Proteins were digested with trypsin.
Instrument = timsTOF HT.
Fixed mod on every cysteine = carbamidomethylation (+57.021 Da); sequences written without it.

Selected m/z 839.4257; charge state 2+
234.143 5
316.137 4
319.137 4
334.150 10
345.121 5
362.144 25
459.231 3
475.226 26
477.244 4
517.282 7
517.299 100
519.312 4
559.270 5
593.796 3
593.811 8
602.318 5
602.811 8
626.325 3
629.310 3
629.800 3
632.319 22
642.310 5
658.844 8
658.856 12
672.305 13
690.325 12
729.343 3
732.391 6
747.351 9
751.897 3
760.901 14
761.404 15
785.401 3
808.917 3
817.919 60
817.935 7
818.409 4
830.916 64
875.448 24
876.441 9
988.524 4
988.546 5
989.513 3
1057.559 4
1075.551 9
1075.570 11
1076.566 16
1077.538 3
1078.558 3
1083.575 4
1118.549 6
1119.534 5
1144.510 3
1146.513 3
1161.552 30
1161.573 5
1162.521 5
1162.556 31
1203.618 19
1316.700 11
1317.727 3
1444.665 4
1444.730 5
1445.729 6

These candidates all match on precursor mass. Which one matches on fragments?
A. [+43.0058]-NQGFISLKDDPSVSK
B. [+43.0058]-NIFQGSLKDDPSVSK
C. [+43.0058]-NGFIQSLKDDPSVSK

Best fit: C
Per candidate, the matched b and y ions number 12 for A, 12 for B and 19 for C.

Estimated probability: 90%
Matched peaks: y5 at 517.299, precursor-NH3++ at 830.916, b10 isotope at 1162.556, b10 at 1161.552, b4 at 475.226, b3 at 362.144, y8 at 875.448, y6 at 632.319, y11 at 1203.618, y14++ isotope at 761.404, y14++ at 760.901, b6-H2O at 672.305, y12++ at 658.856, b6 at 690.325, y10 at 1075.570, y12 at 1316.700, a3 at 334.150, y7 at 747.351, y13++ at 732.391, b13 isotope at 1445.729, b3-NH3 at 345.121, b13 at 1444.730, y11++ at 602.318, y2 at 234.143, y10-H2O at 1057.559, y9 at 988.524, b10-NH3 at 1144.510, y7-H2O at 729.343, y11-NH3++ at 593.796, y14-H2O++ at 751.897, b11++ at 629.800, b7-H2O at 785.401